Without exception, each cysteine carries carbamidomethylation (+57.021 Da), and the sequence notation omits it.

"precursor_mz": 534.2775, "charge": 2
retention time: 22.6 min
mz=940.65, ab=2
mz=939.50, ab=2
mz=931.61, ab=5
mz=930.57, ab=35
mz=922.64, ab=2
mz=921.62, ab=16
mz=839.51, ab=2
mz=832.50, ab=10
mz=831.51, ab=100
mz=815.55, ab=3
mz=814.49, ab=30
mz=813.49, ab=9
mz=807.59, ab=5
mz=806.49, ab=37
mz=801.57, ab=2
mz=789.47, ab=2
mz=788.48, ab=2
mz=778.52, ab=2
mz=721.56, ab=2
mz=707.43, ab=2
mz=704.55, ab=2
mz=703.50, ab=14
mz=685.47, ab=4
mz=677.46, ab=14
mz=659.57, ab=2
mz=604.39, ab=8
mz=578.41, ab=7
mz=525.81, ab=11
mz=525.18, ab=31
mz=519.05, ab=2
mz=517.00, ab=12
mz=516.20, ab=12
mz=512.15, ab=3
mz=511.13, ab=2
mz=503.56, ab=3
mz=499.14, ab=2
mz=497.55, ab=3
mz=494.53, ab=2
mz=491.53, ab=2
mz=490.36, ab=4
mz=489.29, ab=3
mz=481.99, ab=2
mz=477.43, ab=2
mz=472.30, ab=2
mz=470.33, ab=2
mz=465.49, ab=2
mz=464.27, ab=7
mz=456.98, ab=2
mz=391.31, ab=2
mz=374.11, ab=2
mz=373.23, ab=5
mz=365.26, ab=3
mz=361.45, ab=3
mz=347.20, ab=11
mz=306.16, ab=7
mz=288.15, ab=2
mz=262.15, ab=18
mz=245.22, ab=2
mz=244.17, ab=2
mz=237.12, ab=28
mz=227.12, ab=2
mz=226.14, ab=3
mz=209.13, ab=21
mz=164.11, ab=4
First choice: HVQVNVEDK
Confidence: near certain, 99%
Lower-ranked matches: n/a
Monoisotopic mass: 1066.5407 Da | Mass error: -0.3 ppm | Backbone bonds with an ion: 8 of 8 | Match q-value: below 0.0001 | Order taken from the database: none
Fragment matches: [(209.13, "a2"), (237.12, "b2"), (245.22, "y2-NH3"), (262.15, "y2"), (347.20, "b3-H2O"), (365.26, "b3"), (373.23, "y3-H2O"), (374.11, "y3-H2O iso1"), (391.31, "y3"), (464.27, "b4"), (472.30, "y4-H2O"), (490.36, "y4"), (525.18, "precursor-H2O++"), (578.41, "b5"), (604.39, "y5"), (677.46, "b6"), (685.47, "y6-H2O"), (703.50, "y6"), (704.55, "y6 iso1"), (806.49, "b7"), (807.59, "b7 iso1"), (813.49, "y7-H2O"), (814.49, "y7-NH3"), (815.55, "y7-NH3 iso1"), (831.51, "y7"), (832.50, "y7 iso1"), (921.62, "b8"), (922.64, "b8 iso1"), (930.57, "y8"), (931.61, "y8 iso1")]

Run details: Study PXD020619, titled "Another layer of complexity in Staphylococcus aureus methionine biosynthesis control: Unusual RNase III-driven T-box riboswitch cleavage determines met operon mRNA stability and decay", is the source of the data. Organism of origin: Staphylococcus aureus subsp. aureus str. Newman. The digest was prepared with trypsin. The peptide ions were fragmented by CID. The fragment scans are low resolution (about ±0.5 m/z).